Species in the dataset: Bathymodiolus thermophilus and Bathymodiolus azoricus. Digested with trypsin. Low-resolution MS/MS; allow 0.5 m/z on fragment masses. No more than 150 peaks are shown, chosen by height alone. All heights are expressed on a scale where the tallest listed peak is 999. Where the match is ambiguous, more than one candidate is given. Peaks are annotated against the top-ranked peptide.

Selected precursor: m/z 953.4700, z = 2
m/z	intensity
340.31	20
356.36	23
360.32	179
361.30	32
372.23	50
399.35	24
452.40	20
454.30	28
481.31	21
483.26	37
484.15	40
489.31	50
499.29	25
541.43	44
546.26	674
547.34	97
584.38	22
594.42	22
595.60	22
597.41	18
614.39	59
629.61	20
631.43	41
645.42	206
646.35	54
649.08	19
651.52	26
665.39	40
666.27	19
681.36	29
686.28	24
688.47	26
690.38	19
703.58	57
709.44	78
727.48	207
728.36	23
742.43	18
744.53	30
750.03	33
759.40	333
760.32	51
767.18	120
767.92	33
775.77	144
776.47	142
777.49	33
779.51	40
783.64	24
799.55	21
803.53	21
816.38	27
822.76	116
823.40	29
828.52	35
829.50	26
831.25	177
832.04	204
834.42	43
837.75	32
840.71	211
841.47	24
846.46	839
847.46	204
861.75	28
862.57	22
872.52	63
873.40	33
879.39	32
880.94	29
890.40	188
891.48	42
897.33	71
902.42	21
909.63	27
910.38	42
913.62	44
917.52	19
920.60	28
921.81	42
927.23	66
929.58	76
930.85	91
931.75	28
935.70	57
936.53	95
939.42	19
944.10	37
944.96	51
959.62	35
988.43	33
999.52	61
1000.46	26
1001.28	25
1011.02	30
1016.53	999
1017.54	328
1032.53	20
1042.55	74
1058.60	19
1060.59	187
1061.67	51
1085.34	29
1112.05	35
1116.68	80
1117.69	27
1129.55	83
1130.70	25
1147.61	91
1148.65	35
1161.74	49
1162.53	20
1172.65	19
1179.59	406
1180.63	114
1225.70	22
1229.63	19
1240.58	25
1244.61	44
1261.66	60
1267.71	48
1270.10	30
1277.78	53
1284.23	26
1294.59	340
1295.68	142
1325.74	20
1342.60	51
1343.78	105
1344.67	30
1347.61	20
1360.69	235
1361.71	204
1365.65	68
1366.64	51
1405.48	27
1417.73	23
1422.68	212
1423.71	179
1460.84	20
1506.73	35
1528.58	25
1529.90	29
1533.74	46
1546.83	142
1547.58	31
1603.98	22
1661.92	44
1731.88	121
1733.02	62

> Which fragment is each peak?
360.32 -> y(3) +GQR; 489.31 -> y(4) +E; 546.26 -> y(5) +G; 645.42 -> y(6) +V; 759.40 -> y(7) +N; 846.46 -> y(8) +S; 1016.53 -> y(10) +GL; 1179.59 -> y(11) +Y; 1294.59 -> y(12) +D; 1365.65 -> y(13) +A; 1422.68 -> y(14) +G; 775.77 -> y(15)++ +Q; 840.71 -> y(16)++ +E; 356.36 -> b(3) +IIE; 541.43 -> b(5) +QG; 727.48 -> b(7) +AD; 890.40 -> b(8) +Y; 1060.59 -> b(10) +GL; 1147.61 -> b(11) +S; 1261.66 -> b(12) +N; 1360.69 -> b(13) +V; 1417.73 -> b(14) +G; 1546.83 -> b(15) +E; 1731.88 -> b(17) +GQ; 828.52 -> y(8)-H2O; 999.52 -> y(10)-NH3; 1347.61 -> y(13)-H2O; 1533.74 -> y(15)-NH3; 594.42 -> b(6)-H2O; 709.44 -> b(7)-H2O; 872.52 -> b(8)-H2O; 1042.55 -> b(10)-H2O; 1129.55 -> b(11)-H2O; 1244.61 -> b(12)-NH3; 1342.60 -> b(13)-H2O; 584.38 -> a(6); 1032.53 -> a(10); 361.30 -> y(3) iso1; 547.34 -> y(5) iso1; 646.35 -> y(6) iso1; 728.36 -> b(7) iso1; 760.32 -> y(7) iso1; 847.46 -> y(8) iso1; 891.48 -> b(8) iso1; 1000.46 -> y(10)-NH3 iso1; 1017.54 -> y(10) iso1; 1061.67 -> b(10) iso1; 1130.70 -> b(11)-H2O iso1; 1148.65 -> b(11) iso1; 1180.63 -> y(11) iso1; 1295.68 -> y(12) iso1; 1361.71 -> b(13) iso1; 1366.64 -> y(13) iso1; 1423.71 -> y(14) iso1; 1733.02 -> b(17) iso1

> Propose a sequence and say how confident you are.
IIEQGADYGLSNVGEGQR, almost certain

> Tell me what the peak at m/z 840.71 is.
m/z 840.71 is due to y(16)++, that is, the last 16 residues (EQGADYGLSNVGEGQR), charge 2+.

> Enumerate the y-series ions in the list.
y3, y4, y5, y6, y7, y8, y10, y11, y12, y13, y14, y15 and y16.

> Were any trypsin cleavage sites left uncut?
None were missed.